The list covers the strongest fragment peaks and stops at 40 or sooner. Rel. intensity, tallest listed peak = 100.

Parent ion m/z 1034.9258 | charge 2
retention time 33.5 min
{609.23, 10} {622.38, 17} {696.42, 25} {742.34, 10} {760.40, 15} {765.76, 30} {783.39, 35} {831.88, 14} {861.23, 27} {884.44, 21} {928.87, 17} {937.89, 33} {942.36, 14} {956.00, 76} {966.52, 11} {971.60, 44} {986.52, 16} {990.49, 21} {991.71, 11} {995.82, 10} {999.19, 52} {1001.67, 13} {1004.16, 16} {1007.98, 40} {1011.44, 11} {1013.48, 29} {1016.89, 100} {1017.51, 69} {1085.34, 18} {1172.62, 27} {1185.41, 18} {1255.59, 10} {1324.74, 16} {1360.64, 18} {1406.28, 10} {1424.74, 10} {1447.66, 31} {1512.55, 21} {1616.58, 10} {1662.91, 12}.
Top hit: (carb)-DTFNTSSTSNSTSSSSSNSK - 0.80; or another sequence or form - 0.20
Fragment matches:
y6: 609.23
b5: 622.38
y7: 696.42
y8: 783.39
y17++: 831.88
y9: 884.44
y19++: 956.00
b9-H2O: 966.52
y10: 971.60
y11: 1085.34
y12: 1172.62
b11: 1185.41
y13-H2O: 1255.59
y14: 1360.64
y15: 1447.66
b16-H2O: 1616.58
y17: 1662.91

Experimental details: Sampled organism(s): Bacillus subtilis subsp. subtilis str. 168. It compares small protein enrichment on small-pore solid phase material, alternative proteases to trypsin (Lys-C, Arg-C, chymotrypsin) and a proteogenomic search database, and applies the protocol to cells grown under 14 conditions. The sample: strain: 168 trp+; material: cells; extract: Lys-C digest; method: LTQ Orbitrap Elite, CID. The protein sample was treated with trypsin for digestion. Peptides were fragmented with CID. The fragment scans are low resolution (about ±0.5 m/z).